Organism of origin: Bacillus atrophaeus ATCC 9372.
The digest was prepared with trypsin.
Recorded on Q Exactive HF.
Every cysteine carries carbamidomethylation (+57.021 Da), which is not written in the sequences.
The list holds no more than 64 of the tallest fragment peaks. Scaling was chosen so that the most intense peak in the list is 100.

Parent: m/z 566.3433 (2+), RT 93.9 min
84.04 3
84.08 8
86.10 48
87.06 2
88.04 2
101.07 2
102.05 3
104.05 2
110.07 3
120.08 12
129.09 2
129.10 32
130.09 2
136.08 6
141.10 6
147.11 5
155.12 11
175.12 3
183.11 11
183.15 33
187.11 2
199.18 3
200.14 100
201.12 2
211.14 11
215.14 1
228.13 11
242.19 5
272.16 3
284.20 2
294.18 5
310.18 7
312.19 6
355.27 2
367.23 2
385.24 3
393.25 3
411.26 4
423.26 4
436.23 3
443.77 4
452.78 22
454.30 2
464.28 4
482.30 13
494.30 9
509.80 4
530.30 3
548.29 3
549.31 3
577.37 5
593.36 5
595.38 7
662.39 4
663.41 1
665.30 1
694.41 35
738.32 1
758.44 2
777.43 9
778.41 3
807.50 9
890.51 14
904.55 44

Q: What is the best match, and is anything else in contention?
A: NIPITVALYK
Probability: 0.99

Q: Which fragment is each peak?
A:
a2 200.14
imm(L/I) 86.10
y8 904.55
y6 694.41
int. IP-CO 183.15
y1-H2O 129.10
y8 2+ 452.78
int. PITVA 482.30
b2 228.13
int. TV-H2O 183.11
int. IP 211.14
y7 807.50
y4 494.30
imm(K-NH3) 84.08
y2 310.18
int. PITVAL 595.38
imm(Y) 136.08
int. PIT 312.19
y5 593.36
int. PIT-H2O 294.18
y1 147.11
y8-H2O 2+ 443.77
y3 423.26
int. PITV 411.26
int. ITVA 385.24
int. TVA 272.16
y1-NH3 130.09
a1 87.06
int. VAL 284.20
int. TV 201.12
int. IT 215.14

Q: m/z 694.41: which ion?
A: At m/z 694.41 the ion is y6, which denotes the last 6 residues (TVALYK), charge 1+.